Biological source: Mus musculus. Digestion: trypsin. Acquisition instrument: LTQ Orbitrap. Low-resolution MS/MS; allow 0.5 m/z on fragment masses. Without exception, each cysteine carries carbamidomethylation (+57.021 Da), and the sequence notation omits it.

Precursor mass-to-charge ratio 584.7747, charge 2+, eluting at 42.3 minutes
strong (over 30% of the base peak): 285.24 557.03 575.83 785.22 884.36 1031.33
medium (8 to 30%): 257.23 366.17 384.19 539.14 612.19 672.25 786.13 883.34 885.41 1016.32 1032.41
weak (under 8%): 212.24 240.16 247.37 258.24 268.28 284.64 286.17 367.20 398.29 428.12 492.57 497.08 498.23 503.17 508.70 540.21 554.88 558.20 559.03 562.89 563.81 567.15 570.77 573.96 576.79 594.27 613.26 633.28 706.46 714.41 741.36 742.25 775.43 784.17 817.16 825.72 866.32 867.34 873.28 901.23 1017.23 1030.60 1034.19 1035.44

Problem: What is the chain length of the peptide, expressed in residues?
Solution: Residues: 9.

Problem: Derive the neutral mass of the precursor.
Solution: 1167.535 Da [(m/z − 1.00728) × 2].

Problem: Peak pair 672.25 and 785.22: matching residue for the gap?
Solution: Gap: 112.97 | Match: leucine or isoleucine (L/I) | Residue mass: 113.08

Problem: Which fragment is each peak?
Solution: 428.12 (y3 +CDK(+6)); 557.03 (y4 +E); 672.25 (y5 +D); 785.22 (y6 +L); 884.36 (y7 +V); 1031.33 (y8 +F); 285.24 (b2 +HF); 384.19 (b3 +V); 497.08 (b4 +L); 612.19 (b5 +D); 741.36 (b6 +E); 901.23 (b7 +C); 1016.32 (b8 +D); 539.14 (y4-18); 366.17 (b3-18); 594.27 (b5-18); 883.34 (b7-18); 257.23 (a2); 575.83 (precursor-18^2+); 367.20 (b3-18 isotope); 558.20 (y4 isotope); 613.26 (b5 isotope); 786.13 (y6 isotope); 885.41 (y7 isotope); 1017.23 (b8 isotope); 1032.41 (y8 isotope)

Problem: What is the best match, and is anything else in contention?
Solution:
1) HFVLDECDK(+6) | almost certain

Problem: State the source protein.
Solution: ATP-dependent RNA helicase DDX39A (Ddx39a, Q8VDW0), residues 191 to 199.

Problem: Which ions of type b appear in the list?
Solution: b2, b3, b4, b5, b6, b7 and b8.